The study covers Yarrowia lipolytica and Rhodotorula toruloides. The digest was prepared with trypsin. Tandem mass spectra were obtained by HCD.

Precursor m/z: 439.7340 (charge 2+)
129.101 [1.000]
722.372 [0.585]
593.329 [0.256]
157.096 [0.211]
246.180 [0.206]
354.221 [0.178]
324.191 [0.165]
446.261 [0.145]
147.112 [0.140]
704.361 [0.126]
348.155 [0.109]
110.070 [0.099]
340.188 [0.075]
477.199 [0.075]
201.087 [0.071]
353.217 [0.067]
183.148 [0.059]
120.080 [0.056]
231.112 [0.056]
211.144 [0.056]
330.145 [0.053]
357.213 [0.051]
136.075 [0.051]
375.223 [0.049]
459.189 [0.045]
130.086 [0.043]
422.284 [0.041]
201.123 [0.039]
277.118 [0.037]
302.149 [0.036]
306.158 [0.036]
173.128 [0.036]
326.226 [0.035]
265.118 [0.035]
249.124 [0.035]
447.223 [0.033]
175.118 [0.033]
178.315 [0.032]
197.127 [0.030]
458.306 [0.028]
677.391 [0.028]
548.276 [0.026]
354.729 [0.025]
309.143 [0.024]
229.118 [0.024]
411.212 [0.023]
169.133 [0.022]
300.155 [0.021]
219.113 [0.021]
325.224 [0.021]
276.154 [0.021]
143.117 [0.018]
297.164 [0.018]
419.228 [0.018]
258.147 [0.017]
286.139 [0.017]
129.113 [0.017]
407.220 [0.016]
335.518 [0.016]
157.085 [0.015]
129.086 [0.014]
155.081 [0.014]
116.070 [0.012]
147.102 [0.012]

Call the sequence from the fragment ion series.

From precursor m/z 439.7340 and charge 2+, the neutral mass comes to 877.453 Da.

Reading the y ions from the C-terminus, with water plus a proton (19.018) as the start:
y1 147.112: +128.094 = K
y2 246.180: +99.068 = V
y3 375.223: +129.043 = E
y4 446.261: +71.038 = A
y5 593.329: +147.068 = F
y6 722.372: +129.043 = E
Delta mass, final y ion to intact peptide (MH+): 156.09 = a gap that fits R, or G + V (order open)

b series, read from the N-terminus, beginning at a proton (1.007):
b 157.096: +156.089 = a gap that fits R, or G + V (order open)
b 286.139: +129.043 = E

Reading, N- to C-terminus: <gap 156.089>EFAEVK (unresolved stretches are given as masses).

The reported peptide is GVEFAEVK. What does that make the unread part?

Gap 156.089 -> GV (156.090)
Whole peptide: calculated 877.455 Da, measured 877.453.

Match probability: 99%
Explained peaks: 147.112: y(1), 246.180: y(2), 375.223: y(3), 446.261: y(4), 593.329: y(5), 297.164: y(5) 2+, 722.372: y(6), 157.096: b(2), 286.139: b(3), 130.086: y(1)-NH3, 357.213: y(3)-H2O, 704.361: y(6)-H2O, 129.101: a(2), 258.147: a(3), 201.087: internal AE, 201.123: internal VE-CO, 219.113: internal FA, 229.118: internal VE, 249.124: internal EF-CO, 277.118: internal EF, 300.155: internal AEV, 330.145: internal EFA-H2O, 348.155: internal EFA, 447.223: internal VEFA, 477.199: internal EFAE, 120.080: Imm-F